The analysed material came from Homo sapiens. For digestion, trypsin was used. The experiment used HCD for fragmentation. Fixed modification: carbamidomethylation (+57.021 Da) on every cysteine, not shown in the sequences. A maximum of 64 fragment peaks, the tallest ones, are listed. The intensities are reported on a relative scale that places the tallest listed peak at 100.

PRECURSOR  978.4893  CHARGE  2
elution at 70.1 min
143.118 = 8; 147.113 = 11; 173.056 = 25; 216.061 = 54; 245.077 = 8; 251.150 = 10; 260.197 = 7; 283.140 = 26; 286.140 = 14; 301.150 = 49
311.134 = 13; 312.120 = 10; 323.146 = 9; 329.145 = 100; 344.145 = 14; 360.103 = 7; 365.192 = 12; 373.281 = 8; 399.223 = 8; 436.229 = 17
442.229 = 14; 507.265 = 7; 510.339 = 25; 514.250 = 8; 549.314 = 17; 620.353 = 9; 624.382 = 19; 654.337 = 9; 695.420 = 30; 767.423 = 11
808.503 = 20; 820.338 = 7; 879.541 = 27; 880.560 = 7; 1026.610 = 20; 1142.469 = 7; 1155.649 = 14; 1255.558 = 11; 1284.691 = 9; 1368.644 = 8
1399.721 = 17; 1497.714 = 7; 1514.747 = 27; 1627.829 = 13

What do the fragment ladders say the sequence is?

The precursor ion (m/z 978.4893, charge 2+) has a neutral mass of 1954.964 Da.

y ladder, starting at 19.018 for water plus a proton, read from the C-terminus:
y1 147.113: +128.095 = K
y2 260.197: +113.084 = L/I
y3 373.281: +113.084 = L/I
y4 510.339: +137.058 = H
y5 624.382: +114.043 = N
y6 695.420: +71.038 = A
y7 808.503: +113.083 = L/I
y8 879.541: +71.038 = A
y9 1026.610: +147.069 = F
y10 1155.649: +129.039 = E
y11 1284.691: +129.042 = E
y12 1399.721: +115.030 = D
y13 1514.747: +115.026 = D
y14 1627.829: +113.082 = L/I
From the last y ion up to MH+: 328.14 = a gap of unknown composition

b series read N-terminus first; origin at a proton (1.007):
b? 216.061: +215.054 = a gap of unknown composition
b? 329.145: +113.084 = L/I
b? 442.229: +113.084 = L/I

Sequence with mass gaps: [215.054]LLDDEEFALANHLLK. Each L may be isoleucine.

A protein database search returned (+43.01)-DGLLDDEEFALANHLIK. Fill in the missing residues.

Gap 215.054 -> (+43.01)-DG (215.054)
Peptide mass: 1954.964 Da (calculated).

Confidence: 99%
Annotation: 329.145: b3, 216.061: b2, 301.150: a3, 695.420: y6, 879.541: y8, 1514.747: y13, 510.339: y4, 808.503: y7, 1026.610: y9, 624.382: y5, 436.229: internal LANH, 1399.721: y12, 1155.649: y10, 442.229: b4, 344.145: internal LDD, 1627.829: y14, 311.134: b3-H2O, 365.192: internal NHL, 147.113: y1, 251.150: internal HL, 323.146: internal ANH, 1284.691: y11, 245.077: internal DE, 399.223: internal GLLD, 373.281: y3, 1497.714: y13-NH3, 360.103: internal DDE, 260.197: y2